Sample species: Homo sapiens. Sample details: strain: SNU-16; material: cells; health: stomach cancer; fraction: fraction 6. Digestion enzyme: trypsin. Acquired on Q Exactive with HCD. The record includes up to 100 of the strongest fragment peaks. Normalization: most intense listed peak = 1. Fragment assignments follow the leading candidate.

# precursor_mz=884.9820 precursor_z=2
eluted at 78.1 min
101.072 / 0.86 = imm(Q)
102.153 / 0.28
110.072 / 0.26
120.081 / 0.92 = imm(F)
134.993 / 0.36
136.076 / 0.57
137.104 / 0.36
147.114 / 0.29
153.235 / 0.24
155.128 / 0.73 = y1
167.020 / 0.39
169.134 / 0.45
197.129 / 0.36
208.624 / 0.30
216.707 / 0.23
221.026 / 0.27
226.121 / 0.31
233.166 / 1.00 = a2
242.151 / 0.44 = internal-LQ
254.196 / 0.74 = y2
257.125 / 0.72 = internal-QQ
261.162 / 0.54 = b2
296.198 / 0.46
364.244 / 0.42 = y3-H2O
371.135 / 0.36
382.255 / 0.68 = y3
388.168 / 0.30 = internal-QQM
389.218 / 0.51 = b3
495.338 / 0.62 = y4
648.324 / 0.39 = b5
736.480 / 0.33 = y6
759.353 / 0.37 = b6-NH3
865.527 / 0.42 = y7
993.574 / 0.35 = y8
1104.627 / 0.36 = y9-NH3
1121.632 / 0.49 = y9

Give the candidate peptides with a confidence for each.
FLQQMQQEQIIQVK[Label:13C(6)15N(2)]
Certainty: near certain
Not ruled out: none close

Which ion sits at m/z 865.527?
The ion observed at m/z 865.527 is y7. It represents the last 7 residues (EQIIQVK), charge 1+.

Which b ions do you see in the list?
b2, b3 and b5.

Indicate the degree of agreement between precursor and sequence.
We calculate m/z 884.9789, so the error is +3.5 ppm.

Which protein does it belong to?
Eukaryotic translation initiation factor 2D (EIF2D, P41214), residues 320 to 333.